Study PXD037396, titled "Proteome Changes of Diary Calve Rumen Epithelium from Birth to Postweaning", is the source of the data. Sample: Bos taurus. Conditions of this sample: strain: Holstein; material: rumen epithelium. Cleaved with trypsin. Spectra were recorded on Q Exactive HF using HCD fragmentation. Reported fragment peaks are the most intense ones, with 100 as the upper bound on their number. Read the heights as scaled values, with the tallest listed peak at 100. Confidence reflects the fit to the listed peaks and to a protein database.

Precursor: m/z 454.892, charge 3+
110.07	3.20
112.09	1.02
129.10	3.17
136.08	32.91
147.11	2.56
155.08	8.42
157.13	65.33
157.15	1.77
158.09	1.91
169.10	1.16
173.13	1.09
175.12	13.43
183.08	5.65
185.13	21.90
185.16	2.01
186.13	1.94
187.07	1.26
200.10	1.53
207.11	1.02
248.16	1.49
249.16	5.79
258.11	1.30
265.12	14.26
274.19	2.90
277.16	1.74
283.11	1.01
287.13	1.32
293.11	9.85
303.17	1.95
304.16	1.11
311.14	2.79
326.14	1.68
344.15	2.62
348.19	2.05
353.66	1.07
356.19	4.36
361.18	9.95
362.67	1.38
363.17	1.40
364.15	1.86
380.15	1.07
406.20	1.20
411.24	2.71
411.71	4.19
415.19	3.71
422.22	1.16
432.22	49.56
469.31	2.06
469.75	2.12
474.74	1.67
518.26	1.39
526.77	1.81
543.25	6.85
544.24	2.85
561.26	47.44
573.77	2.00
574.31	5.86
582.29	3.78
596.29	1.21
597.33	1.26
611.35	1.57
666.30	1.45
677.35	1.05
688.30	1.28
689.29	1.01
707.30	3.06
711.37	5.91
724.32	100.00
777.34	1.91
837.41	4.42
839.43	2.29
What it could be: {"[-17.0265]-QAQNVQHYHVR": 0.99}
Modified residues: cyclisation to pyroglutamate on the N-terminus; Chemical formula: C59H87N21O17; Calculated monoisotopic mass: 1361.6589 Da; Cleavages seen: 9 of 10; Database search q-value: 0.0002
Fragment annotation: imm. H = 110.07; imm. R-NH3 = 112.09; imm. Y = 136.08; a2 = 155.08; y1-NH3 = 158.09; y1 = 175.12; b2 = 183.08; y2 = 274.19; b3 = 311.14; y5^2+ = 356.19; y3 = 411.24; y6-NH3^2+ = 411.71; y7^2+ = 469.75; y8-NH3^2+ = 518.26; y8^2+ = 526.77; y4 = 574.31; y9-NH3^2+ = 582.29; y5 = 711.37; y6 = 839.43